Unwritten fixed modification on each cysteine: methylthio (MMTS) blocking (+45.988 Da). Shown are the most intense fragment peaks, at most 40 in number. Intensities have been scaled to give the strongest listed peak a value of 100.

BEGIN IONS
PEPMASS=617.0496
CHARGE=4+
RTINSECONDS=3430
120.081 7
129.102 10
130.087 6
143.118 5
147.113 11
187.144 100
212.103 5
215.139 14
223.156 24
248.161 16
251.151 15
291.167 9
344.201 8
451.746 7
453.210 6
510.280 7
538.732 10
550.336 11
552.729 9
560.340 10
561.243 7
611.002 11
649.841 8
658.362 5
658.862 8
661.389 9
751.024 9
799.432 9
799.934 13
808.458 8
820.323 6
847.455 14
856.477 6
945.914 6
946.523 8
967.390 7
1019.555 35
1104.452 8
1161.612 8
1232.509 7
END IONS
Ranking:
* TLDTVHHDDFHQPNFTGAAITK (90%)
Modifications: none | Formula: C109H161N31O35 | Theoretical neutral mass: 2464.1771 Da | Precursor mass error: -3.2 ppm | Bonds covered: 7 of 21 | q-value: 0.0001 | Residues whose order the peaks leave open: T1-L2, D3-Q12, P13-N14, G17-I20
Fragment matches:
F immonium 120.081
y1-H2O 129.102
y1-NH3 130.087
y1 147.113
a2 187.144
int PN 212.103
b2 215.139
y2 248.161
int DTVH 453.210
y10++ 510.280
y6 560.340
y7 661.389
y20+++ 751.024
y8 808.458
y10 1019.555

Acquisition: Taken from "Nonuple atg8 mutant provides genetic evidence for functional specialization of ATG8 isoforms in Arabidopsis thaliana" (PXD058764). Sample species: Arabidopsis thaliana. Seedlings in ½ MS or nitrogen-free ½ MS overnight, 50 µM biotin 1 h; streptavidin pull-down, on-bead trypsin digestion; nanoLC C18 120 min gradient, Orbitrap Exploris 480 DDA with FAIMS (CV −45/−60/−75 V). Experimental condition: strain: Col-0; material: seedlings, 7-day-old; extract: streptavidin pull-down of biotinylated proteins, on-bead trypsin digest. Peptides were produced with trypsin as the protease. Mass spectrometer: Orbitrap Exploris 480. Fragmentation method: HCD.